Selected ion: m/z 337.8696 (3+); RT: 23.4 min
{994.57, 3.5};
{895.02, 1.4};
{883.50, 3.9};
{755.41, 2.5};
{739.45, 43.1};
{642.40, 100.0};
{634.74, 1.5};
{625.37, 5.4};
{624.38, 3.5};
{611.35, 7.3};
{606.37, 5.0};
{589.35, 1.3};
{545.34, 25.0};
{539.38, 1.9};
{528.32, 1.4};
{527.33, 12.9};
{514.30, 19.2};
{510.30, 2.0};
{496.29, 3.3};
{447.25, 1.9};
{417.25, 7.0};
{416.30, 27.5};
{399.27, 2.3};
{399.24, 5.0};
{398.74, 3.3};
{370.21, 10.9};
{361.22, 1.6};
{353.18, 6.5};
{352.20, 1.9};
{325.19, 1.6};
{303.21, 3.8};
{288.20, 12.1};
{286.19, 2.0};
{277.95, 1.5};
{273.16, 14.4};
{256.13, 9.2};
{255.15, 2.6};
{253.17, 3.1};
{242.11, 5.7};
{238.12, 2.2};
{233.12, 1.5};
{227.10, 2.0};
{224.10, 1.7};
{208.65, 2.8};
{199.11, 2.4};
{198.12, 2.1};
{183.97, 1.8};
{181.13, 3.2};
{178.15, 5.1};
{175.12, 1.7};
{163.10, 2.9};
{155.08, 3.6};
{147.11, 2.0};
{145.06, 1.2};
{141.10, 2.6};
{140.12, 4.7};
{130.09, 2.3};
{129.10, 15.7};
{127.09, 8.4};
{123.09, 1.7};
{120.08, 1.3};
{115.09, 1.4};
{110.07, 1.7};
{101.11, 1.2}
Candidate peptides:
- KSGPPELRK | 99%
Molecular formula: C44H78N14O13; Theoretical neutral mass: 1010.5873 Da; Precursor mass error: -0.3 ppm; Bond coverage: 8 of 8; From protein: Chromosome alignment-maintaining phosphoprotein 1 (CHAMP1, Q96JM3); Protein positions: 391-399; Precursor neutral mass: 1010.587 Da; Stretches of unproven order: none
Peak identities:
| m/z | ion |
|---|---|
| 147.11 | y1 |
| 303.21 | y2 |
| 416.30 | y3 |
| 208.65 | y3²⁺ |
| 545.34 | y4 |
| 642.40 | y5 |
| 739.45 | y6 |
| 398.74 | y7²⁺ |
| 883.50 | y8 |
| 273.16 | b3 |
| 370.21 | b4 |
| 129.10 | y1-H2O |
| 130.09 | y1-NH3 |
| 286.19 | y2-NH3 |
| 399.27 | y3-NH3 |
| 527.33 | y4-H2O |
| 528.32 | y4-NH3 |
| 624.38 | y5-H2O |
| 625.37 | y5-NH3 |
| 361.22 | y6-H2O²⁺ |
| 198.12 | b2-H2O |
| 199.11 | b2-NH3 |
| 255.15 | b3-H2O |
| 256.13 | b3-NH3 |
| 352.20 | b4-H2O |
| 353.18 | b4-NH3 |
| 101.11 | a1 |
| 127.09 | int(GP-CO) |
| 145.06 | int(SG) |
| 155.08 | int(GP) |
| 224.10 | int(SGP-H2O) |
| 227.10 | int(PE) |
| 242.11 | int(SGP) |
| 399.24 | int(ELR) |
| 496.29 | int(PELR) |

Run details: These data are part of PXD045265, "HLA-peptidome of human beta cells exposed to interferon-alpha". The sample comes from Homo sapiens. Sample details: strain: ECN90 beta-cell line; material: pancreatic beta cells; treatment: interferon-alpha; fraction: even HPLC fractions pool. No protease was added before measurement. The mass spectrometer used for acquisition was Q Exactive HF.